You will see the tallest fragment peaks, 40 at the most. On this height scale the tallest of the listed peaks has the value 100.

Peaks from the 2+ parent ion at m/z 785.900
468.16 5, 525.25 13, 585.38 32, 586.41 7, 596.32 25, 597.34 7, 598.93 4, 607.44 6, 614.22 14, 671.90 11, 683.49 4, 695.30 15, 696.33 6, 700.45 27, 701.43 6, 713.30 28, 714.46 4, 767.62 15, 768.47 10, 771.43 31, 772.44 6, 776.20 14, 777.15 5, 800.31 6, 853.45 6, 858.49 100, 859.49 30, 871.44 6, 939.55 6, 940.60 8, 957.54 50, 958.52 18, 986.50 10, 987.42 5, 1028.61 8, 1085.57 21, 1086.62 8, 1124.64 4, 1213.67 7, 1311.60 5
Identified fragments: y5 = 585.38; y6 +D = 700.45; y7 +A = 771.43; y8 +S = 858.49; y9 +V = 957.54; y10 +A = 1028.61; y11 +G = 1085.57; y12 +Q = 1213.67; y12++ = 607.44; y13++ +E = 671.90; b6 = 614.22; b7 +V = 713.30; b8 +S = 800.31; b9 +A = 871.44; b10 +D = 986.50; b13 +PEV = 1311.60; y6-NH3 = 683.49; y9-H2O = 939.55; y9-NH3 = 940.60; b4-H2O = 468.16; b5-H2O = 525.25; b6-H2O = 596.32; b7-H2O = 695.30; b9-H2O = 853.45; y6 iso1 = 701.43; b7 iso1 = 714.46; y8 iso1 = 859.49; y9 iso1 = 958.52; b10 iso1 = 987.42; y11 iso1 = 1086.62
Top hit: EVEQGAVSADPEVLK
Posterior probability: 0.99
Mods: none
Molecular formula: C67H111N17O26
Backbone bonds with an ion: 10 of 14
Protein match: Isoleucine--tRNA ligase (ileS, A0A1M6B3W7)
Species: Butyrivibrio fibrisolvens
Precursor neutral mass: 1569.785 Da
Order not shown by the fragments: E1-V2, P11-V13, L14-K15

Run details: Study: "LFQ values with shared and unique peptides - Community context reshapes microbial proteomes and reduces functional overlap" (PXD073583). The sample: medium: YCFA medium. The enzyme used for digestion was trypsin. The technique used to fragment the peptides was CID. The fragment scans are low resolution (about ±0.5 m/z).